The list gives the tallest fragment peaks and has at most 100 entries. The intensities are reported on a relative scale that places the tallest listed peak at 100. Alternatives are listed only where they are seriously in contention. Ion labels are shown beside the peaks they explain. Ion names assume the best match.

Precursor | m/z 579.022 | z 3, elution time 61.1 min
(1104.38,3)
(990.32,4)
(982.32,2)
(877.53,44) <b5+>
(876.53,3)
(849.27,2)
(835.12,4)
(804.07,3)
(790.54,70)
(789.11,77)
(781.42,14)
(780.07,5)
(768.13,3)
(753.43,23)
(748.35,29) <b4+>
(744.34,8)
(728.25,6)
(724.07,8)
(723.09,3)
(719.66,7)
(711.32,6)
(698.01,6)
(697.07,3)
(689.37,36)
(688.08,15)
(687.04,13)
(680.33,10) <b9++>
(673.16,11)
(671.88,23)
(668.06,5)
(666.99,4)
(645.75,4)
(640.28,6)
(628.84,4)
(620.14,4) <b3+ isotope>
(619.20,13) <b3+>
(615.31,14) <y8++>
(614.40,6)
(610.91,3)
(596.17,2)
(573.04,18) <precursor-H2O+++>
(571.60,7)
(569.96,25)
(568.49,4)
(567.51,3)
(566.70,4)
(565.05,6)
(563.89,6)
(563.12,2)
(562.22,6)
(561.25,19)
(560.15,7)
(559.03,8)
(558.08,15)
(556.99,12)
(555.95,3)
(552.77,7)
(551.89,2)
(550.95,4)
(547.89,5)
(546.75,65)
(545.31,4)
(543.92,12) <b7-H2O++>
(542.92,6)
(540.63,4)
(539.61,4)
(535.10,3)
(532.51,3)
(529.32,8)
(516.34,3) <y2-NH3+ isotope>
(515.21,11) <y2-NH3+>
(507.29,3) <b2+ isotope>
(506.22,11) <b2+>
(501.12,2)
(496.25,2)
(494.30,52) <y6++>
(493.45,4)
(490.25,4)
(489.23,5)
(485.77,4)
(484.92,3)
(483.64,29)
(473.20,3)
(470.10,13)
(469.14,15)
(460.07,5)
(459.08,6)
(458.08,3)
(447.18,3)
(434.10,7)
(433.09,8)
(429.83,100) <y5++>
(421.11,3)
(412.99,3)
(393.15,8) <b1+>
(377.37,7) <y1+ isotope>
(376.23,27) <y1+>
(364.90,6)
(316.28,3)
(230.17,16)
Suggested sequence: [+229.1629]-YIIEELNVRK[+229.1629]
Posterior probability: 0.99
Elemental formula: C74[13C]8H137N17[15N]2O21
Share of listed intensity explained: 32%
Bonds covered: 6 of 9
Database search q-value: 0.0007
Order not shown by the fragments: L6-R9

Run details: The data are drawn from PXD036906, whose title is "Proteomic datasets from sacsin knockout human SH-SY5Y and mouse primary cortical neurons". The sample analysed here came from Mus musculus. Proteolytic enzyme: trypsin. The fragments were produced by CID. Fragment tolerance: 0.5 m/z.